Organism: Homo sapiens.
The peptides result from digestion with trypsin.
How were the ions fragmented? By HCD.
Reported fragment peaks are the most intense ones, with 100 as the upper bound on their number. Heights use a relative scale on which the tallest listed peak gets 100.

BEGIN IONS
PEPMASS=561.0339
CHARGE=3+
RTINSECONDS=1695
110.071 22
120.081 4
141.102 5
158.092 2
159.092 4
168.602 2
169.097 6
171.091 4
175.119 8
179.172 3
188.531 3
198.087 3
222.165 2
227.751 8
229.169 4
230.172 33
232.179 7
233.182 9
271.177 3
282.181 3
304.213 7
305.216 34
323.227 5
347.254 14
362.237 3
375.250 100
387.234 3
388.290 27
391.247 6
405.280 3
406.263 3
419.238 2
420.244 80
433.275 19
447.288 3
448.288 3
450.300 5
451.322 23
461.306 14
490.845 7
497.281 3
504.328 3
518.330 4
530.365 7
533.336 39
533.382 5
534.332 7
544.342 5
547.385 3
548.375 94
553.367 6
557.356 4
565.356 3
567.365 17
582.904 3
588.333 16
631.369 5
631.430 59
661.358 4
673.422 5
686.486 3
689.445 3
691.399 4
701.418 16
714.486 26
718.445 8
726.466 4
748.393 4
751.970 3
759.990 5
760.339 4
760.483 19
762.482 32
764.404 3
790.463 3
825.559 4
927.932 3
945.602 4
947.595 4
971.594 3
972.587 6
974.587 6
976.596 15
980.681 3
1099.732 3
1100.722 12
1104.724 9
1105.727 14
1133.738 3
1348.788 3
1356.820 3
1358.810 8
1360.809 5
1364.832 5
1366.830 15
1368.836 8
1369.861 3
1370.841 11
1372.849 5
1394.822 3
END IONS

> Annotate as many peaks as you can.
mz,ion
451.32,y(1)
548.38,y(2)
980.68,y(3)
490.85,y(3)²⁺
547.39,y(4)²⁺
582.90,y(5)²⁺
631.43,y(6)²⁺
420.24,b(1)
588.33,b(3)
701.42,b(4)
567.37,b(5)²⁺
530.37,y(2)-H2O
673.42,a(4)
282.18,PAL internal
714.49,PALK(tmtpro) internal
305.22,intact tag

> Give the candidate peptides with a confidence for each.
(tmtpro)-DPALK(tmtpro)PK(tmtpro)
Certainty: confident, 99%

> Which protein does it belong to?
RNA demethylase ALKBH5 (ALKBH5, Q6P6C2), residues 317 to 323.